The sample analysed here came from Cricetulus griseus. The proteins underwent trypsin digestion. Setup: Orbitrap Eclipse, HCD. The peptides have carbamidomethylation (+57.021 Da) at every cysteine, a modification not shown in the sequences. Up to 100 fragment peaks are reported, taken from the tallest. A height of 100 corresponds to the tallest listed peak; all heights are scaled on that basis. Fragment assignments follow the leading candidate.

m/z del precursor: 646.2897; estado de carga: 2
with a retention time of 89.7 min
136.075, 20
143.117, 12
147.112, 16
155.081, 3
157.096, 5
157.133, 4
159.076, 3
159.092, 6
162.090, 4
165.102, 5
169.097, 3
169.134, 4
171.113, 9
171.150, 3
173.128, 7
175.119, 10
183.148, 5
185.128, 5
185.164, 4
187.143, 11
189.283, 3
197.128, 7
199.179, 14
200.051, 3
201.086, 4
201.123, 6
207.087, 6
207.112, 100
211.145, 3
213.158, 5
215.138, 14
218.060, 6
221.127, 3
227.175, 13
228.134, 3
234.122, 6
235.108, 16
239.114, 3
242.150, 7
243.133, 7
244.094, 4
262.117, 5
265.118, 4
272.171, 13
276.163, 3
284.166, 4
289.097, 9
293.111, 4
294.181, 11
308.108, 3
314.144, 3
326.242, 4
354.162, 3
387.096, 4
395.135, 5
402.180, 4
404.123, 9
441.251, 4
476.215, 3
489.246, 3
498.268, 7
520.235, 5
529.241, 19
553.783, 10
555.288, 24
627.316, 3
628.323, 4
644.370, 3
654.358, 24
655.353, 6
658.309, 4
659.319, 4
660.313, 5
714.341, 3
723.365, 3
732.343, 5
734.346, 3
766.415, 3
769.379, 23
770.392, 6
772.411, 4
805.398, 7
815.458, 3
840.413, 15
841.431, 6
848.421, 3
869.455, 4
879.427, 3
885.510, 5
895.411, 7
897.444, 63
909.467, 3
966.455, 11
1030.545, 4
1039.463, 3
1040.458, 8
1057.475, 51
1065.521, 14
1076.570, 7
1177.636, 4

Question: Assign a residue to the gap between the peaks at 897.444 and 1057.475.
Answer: Taking the difference yields 160.031, in agreement with cysteine (C) with carbamidomethylation, residue mass 160.031.

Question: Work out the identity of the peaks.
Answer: 147.11: y1, 294.18: y2, 441.25: y3, 498.27: y4, 555.29: y5, 654.36: y6, 769.38: y7, 840.41: y8, 897.44: y9, 1057.48: y10, 529.24: y10^2, 235.11: b2, 395.14: b3, 879.43: y9-18, 1039.46: y10-18, 1040.46: y10-17, 520.24: y10-18^2, 207.11: a2, 157.10: internal VG, 218.06: internal CG, 244.09: internal GAD, 262.12: internal GGF, 289.10: internal CGA, 308.11: internal FC, 404.12: internal CGAD

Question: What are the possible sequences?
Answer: SFCGADVGGFFK - secure

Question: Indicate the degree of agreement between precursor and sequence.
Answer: The calculated value is m/z 646.2924, and the resulting error is -4.2 ppm.

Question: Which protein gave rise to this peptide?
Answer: Neutral alpha-glucosidase AB (Ganab, A0A8C2MU62), residues 664 to 675 (shared; other genes: 1).

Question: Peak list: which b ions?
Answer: b2 and b3.

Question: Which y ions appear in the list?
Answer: y1, y2, y3, y4, y5, y6, y7, y8, y9 and y10.